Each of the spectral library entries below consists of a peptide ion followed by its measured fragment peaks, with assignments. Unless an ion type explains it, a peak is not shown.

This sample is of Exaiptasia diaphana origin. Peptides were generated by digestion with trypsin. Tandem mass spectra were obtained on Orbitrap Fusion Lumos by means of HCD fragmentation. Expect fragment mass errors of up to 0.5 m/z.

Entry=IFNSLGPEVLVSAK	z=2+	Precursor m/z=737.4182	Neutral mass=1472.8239
# m/e, Int., assignment
120.15, 633, immonium F
129.15, 629, y1-H2O
147.14, 365, y1
201.17, 276, y2-NH3
233.23, 399, a2
261.21, 497, b2
305.37, 186, y3
357.23, 268, b3-H2O
375.22, 164, b3
444.27, 194, b4-H2O
517.49, 188, y5
599.39, 165, y6-NH3
842.58, 405, y8
899.59, 999, y9
900.55, 456, y9 isotope
1012.58, 263, y10
1053.68, 167, b10-NH3
1099.59, 225, y11
1213.69, 194, y12
P(correct): 0.99

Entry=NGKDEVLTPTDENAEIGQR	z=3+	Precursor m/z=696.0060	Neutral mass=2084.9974
# m/e, Int., assignment
157.14, 375, y1-H2O
175.13, 680, y1
272.19, 384, a3
283.15, 242, b3-NH3
300.18, 269, b3
360.23, 590, y3
415.21, 294, b4
429.33, 360, b8 2+
473.33, 662, y4
528.42, 247, b10 2+
602.49, 651, y5
603.40, 261, y5 isotope
615.34, 508, y11 2+ or a6
643.49, 908, b6
644.45, 319, b6 isotope
673.41, 999, y6
756.45, 403, b7
787.47, 915, y7
788.45, 370, y7 isotope
857.46, 493, b8
916.56, 561, y8
917.58, 286, y8 isotope
1031.56, 734, y9
1032.61, 316, y9 isotope
1132.57, 662, y10
1133.58, 286, y10 isotope
1229.62, 798, y11
1230.56, 468, y11 isotope
P(correct): 0.99

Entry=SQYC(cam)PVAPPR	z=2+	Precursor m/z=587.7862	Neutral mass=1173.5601
# m/e, Int., assignment
136.12, 166, immonium Y
157.15, 66, y1-H2O
175.13, 269, y1
198.21, 59, b2-H2O
199.17, 148, b2-NH3
216.15, 577, b2
272.22, 64, y2
352.27, 98, y3-NH3
362.33, 71, b3-NH3
369.29, 280, y3
370.28, 77, y3 isotope
379.23, 180, b3
440.30, 166, y4
539.45, 128, y5
544.30, 61, y9 2+
636.48, 999, y6
637.48, 342, y6 isotope
718.43, 59, b6-NH3
796.43, 290, y7
797.51, 149, y7 isotope
959.52, 458, y8
960.53, 264, y8 isotope
P(correct): 0.99

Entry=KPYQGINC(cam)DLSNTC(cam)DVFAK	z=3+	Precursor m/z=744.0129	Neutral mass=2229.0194
# m/e, Int., assignment
120.06, 255, immonium F
129.16, 652, y1-H2O
136.12, 249, immonium Y
147.08, 433, y1
201.17, 286, y2-NH3
218.16, 293, y2
226.24, 355, b2
365.26, 497, y3
371.23, 216, b3-H2O
389.23, 304, b3
401.32, 324, b7 2+
446.34, 182, y4-H2O
464.31, 316, y4
500.29, 284, b4-NH3
517.32, 258, b4
574.35, 361, b5
579.36, 304, y5
586.44, 200, b10-H2O 2+
670.43, 220, b6-NH3
687.46, 676, b6
688.35, 396, b6 isotope
739.41, 396, y6
740.39, 208, y6 isotope
801.44, 498, b7
802.39, 196, b7 isotope
840.48, 497, y7
841.46, 212, y7 isotope
937.48, 269, y8-NH3
954.46, 477, y8
955.48, 366, y8 isotope
961.52, 215, b8
1041.51, 999, y9
1076.57, 932, b9
1077.53, 466, b9 isotope
1189.60, 199, b10
P(correct): 0.99